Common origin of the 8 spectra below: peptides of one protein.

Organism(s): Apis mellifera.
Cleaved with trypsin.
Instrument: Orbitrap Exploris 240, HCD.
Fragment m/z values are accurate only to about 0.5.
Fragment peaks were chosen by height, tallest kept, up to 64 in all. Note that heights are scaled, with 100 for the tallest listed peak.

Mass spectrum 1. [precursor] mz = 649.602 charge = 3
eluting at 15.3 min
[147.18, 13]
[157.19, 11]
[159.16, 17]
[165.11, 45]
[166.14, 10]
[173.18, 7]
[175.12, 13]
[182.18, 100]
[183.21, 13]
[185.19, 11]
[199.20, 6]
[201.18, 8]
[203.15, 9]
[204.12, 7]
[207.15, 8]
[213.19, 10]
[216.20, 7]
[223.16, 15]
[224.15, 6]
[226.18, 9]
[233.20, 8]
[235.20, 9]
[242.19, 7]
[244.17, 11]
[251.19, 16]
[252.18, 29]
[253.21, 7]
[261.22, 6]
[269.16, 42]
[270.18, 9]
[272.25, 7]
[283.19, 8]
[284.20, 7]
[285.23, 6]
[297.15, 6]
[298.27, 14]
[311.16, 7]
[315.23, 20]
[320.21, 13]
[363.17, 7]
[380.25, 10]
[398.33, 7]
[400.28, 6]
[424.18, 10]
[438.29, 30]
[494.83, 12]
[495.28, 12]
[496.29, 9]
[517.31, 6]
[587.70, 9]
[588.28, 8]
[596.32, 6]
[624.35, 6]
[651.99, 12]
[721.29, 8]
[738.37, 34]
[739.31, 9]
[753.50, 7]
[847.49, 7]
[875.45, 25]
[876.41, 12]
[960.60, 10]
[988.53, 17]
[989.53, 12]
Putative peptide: HNEDNQHIWQSDSSSY (99%)
What each peak is: 182.18 y1 | 165.11 y1-NH3 | 269.16 y2 | 738.37 b6 | 438.29 b7++ | 252.18 b2 | 875.45 b7 | 988.53 b8 | 159.16 Imm-W | 251.19 y2-H2O | 494.83 b8++ | 876.41 b7 isotope | 989.53 b8 isotope | 651.99 b10++ | 235.20 b2-NH3 | 739.31 b6 isotope | 587.70 b9++ | 721.29 b6-NH3 | 363.17 b3-H2O | 596.32 y10-H2O++

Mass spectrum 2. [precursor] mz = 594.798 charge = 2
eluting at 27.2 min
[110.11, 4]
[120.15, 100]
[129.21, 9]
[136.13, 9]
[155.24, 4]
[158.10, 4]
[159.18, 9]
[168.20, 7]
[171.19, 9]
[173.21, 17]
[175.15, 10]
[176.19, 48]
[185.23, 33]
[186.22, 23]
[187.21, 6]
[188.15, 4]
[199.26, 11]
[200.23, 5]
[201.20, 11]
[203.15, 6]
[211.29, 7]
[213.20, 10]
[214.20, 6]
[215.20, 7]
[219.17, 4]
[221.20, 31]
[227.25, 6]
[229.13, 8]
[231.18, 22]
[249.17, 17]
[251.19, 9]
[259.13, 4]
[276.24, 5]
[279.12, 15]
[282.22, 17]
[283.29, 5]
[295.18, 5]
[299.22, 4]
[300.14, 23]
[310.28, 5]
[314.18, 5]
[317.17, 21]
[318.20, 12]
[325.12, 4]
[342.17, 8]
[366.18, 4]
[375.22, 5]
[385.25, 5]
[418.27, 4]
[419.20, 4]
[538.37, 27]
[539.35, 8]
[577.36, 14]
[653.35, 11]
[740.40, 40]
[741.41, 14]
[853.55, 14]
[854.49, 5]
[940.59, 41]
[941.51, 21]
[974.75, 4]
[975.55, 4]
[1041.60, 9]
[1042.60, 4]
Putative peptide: FTSLSDYVTR (99%)
What each peak is: 940.59 y8 | 740.40 y6 | 221.20 a2 | 538.37 y4 | 231.18 b2-H2O | 941.51 y8 isotope | 249.17 b2 | 853.55 y7 | 741.41 y6 isotope | 653.35 y5 | 175.15 y1 | 1041.60 y9 | 136.13 Imm-Y | 539.35 y4 isotope | 854.49 y7 isotope | 375.22 y3 | 276.24 y2 | 1042.60 y9 isotope | 418.27 y7-H2O++ | 259.13 y2-NH3 | 158.10 y1-NH3

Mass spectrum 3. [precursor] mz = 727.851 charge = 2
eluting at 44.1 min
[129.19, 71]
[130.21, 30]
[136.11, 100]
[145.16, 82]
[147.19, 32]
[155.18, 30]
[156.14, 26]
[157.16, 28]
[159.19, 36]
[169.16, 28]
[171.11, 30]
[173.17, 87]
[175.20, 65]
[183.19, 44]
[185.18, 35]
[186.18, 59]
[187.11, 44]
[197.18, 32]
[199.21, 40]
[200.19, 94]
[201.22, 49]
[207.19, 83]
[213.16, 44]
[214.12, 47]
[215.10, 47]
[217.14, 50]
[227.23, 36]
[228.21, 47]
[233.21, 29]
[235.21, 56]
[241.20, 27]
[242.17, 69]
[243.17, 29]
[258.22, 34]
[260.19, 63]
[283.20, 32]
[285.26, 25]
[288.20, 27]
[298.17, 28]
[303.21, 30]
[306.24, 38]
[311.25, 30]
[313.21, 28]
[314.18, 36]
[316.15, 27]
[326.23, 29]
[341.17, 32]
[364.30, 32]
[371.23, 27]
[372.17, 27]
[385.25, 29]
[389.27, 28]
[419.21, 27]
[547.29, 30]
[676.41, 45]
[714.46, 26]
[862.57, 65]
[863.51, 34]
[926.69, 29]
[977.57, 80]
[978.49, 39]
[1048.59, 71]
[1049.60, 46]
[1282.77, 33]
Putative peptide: TASFADSVEQLMR (99%)
What each peak is: 173.17 b2 | 145.16 a2 | 977.57 y8 | 1048.59 y9 | 242.17 b3-H2O | 862.57 y7 | 175.20 y1 | 260.19 b3 | 1049.60 y9 isotope | 676.41 y5 | 978.49 y8 isotope | 306.24 y2 | 863.51 y7 isotope | 1282.77 y11 | 155.18 b2-H2O | 547.29 y4 | 157.16 y1-H2O | 389.27 b4-H2O | 288.20 y2-H2O | 419.21 y3

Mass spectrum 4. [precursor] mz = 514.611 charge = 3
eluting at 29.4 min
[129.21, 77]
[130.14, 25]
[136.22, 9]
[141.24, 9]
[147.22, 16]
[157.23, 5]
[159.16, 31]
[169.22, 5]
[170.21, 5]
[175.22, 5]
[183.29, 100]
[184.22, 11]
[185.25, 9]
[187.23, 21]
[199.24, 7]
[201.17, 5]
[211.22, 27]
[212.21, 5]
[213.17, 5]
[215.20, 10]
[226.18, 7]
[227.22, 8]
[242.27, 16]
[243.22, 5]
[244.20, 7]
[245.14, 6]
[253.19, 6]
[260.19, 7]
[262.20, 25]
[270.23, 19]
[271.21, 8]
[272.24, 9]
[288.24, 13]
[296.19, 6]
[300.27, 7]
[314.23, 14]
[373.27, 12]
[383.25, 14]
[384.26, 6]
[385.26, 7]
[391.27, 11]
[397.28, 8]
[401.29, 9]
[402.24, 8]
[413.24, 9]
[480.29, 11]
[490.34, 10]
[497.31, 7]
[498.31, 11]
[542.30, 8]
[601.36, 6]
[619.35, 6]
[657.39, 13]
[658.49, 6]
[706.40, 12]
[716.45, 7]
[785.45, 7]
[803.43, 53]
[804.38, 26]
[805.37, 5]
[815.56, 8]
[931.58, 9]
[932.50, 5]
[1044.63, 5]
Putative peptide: PIWTLKPSEVEDK (99%)
What each peak is: 183.29 a2 | 129.21 y1-H2O | 803.43 y7 | 159.16 Imm-W | 211.22 b2 | 804.38 y7 isotope | 262.20 y2 | 147.22 y1 | 657.39 y11-H2O++ | 373.27 y3-H2O | 706.40 y6 | 391.27 y3 | 480.29 b4-H2O | 498.31 b4 | 490.34 y4 | 931.58 y8 | 397.28 b3 | 785.45 y7-H2O | 244.20 y2-H2O | 601.36 y5-H2O | 619.35 y5 | 1044.63 y9 | 932.50 y8 isotope

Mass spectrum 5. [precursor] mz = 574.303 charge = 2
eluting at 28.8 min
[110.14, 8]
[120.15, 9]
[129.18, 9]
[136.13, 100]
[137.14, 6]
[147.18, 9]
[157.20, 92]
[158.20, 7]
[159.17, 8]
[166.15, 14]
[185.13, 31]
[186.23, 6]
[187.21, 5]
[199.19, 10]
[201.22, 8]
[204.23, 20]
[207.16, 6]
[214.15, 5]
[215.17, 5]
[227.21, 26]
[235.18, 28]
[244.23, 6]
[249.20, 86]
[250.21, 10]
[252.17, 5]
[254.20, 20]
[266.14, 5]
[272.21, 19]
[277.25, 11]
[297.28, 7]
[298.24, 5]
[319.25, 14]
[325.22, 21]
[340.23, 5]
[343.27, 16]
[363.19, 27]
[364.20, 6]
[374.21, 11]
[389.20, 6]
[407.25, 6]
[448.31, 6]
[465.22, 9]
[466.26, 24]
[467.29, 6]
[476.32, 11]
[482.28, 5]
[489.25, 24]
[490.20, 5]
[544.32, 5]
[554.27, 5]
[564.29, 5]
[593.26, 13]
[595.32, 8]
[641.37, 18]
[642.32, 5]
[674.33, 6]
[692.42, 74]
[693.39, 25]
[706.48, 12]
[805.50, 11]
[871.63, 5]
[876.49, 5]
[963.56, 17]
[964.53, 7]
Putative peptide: AISALPEFDGK (99%)
What each peak is: 157.20 a2 | 692.42 y6 | 185.13 b2 | 693.39 y6 isotope | 466.26 y4 | 325.22 b4-H2O | 204.23 y2 | 254.20 b3-H2O | 272.21 b3 | 963.56 y9 | 343.27 b4 | 319.25 y3 | 805.50 y7 | 120.15 Imm-F | 129.18 y1-H2O | 147.18 y1 | 595.32 y5 | 964.53 y9 isotope | 467.29 y4 isotope | 244.23 a3 | 674.33 y6-H2O | 448.31 y4-H2O | 482.28 y9++ | 876.49 y8

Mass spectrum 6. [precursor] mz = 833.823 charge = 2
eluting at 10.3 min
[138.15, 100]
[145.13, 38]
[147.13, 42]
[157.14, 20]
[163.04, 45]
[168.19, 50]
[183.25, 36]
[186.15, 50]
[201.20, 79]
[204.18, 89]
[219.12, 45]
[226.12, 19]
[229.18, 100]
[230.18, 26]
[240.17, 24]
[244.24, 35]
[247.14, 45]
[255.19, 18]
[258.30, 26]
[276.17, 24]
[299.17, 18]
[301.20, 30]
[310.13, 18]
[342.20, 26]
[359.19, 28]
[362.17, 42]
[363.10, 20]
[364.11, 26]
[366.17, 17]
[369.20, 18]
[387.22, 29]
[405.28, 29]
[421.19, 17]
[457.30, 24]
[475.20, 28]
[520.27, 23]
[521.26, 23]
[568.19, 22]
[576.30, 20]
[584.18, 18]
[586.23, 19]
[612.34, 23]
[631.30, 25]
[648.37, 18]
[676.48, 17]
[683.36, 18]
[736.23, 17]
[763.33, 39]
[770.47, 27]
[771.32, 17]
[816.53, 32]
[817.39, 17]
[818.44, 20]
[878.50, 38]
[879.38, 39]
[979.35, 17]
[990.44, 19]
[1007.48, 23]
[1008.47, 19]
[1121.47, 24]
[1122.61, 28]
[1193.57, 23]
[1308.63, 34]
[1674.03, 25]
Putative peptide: IDMDANEDDQDEEK (99%)
What each peak is: 229.18 b2 | 201.20 a2 | 147.13 y1 | 763.33 y6 | 878.50 y7 | 387.22 y3-H2O | 405.28 y3 | 475.20 b4 | 342.20 b3-H2O | 631.30 y5-NH3 | 1121.47 y9 | 276.17 y2 | 457.30 b4-H2O | 1007.48 y8 | 520.27 y4 | 990.44 y8-NH3 | 648.37 y5

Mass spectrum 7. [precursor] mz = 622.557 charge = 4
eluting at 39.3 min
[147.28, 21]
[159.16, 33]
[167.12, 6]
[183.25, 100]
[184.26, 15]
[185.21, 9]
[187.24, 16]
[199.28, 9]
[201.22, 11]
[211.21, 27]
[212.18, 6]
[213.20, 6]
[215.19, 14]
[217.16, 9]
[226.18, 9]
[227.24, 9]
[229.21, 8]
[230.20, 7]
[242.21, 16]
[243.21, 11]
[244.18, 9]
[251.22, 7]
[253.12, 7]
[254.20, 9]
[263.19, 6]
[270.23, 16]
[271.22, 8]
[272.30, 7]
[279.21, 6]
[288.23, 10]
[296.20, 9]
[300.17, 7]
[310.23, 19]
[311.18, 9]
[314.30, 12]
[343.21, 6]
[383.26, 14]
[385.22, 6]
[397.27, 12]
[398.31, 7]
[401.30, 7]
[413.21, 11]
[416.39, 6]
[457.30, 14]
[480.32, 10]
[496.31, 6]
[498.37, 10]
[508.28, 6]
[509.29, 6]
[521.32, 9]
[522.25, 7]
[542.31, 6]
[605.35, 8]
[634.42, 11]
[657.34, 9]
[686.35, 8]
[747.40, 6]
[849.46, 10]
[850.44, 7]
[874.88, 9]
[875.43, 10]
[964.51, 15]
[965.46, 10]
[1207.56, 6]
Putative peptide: PIWTLKPSEVEDKDYNDFYK (99%)
What each peak is: 183.25 a2 | 159.16 Imm-W | 211.21 b2 | 147.28 y1 | 310.23 y2 | 964.51 y7 | 457.30 y3 | 397.27 b3 | 849.46 y6 | 498.37 b4 | 480.32 b4-H2O | 965.46 y7 isotope | 874.88 y14++ | 686.35 y5 | 229.21 y3++ | 850.44 y6 isotope | 1207.56 y9

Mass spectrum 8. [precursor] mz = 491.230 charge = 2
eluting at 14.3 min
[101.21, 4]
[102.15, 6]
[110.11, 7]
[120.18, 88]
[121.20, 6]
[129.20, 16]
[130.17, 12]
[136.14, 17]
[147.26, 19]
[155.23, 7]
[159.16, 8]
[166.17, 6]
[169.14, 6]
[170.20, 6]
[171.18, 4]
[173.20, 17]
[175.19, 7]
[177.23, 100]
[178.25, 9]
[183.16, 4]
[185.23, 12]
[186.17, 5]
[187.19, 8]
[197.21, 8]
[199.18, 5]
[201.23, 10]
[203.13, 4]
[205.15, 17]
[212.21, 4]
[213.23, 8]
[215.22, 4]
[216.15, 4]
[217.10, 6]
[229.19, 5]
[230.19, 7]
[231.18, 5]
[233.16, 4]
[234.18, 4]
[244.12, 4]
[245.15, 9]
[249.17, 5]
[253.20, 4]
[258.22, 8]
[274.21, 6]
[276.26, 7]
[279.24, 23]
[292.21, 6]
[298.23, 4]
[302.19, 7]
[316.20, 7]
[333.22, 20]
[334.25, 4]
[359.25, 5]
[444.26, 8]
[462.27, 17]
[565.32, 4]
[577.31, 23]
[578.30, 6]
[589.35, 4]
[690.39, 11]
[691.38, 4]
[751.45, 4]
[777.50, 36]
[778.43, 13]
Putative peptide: GFSLDEGEK (99%)
What each peak is: 177.23 a2 | 120.18 Imm-F | 777.50 y7 | 577.31 y5 | 333.22 y3 | 147.26 y1 | 462.27 y4 | 205.15 b2 | 129.20 y1-H2O | 778.43 y7 isotope | 690.39 y6 | 444.26 y4-H2O | 258.22 y2-H2O | 187.19 b2-H2O | 316.20 y3-NH3 | 276.26 y2 | 292.21 b3 | 274.21 b3-H2O | 578.30 y5 isotope | 691.38 y6 isotope

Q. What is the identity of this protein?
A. Heat shock protein 83 (412150, A0A7M7R608).

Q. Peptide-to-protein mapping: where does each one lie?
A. HNEDNQHIWQSDSSSY (214-229), PIWTLKPSEVEDK (349-361), PIWTLKPSEVEDKDYNDFYK (349-368), FTSLSDYVTR (526-535), AISALPEFDGK (581-591), GFSLDEGEK (600-608), TASFADSVEQLMR (736-748), IDMDANEDDQDEEK (781-794).

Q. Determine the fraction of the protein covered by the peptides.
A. covered=93; length=798 residues; coverage=12%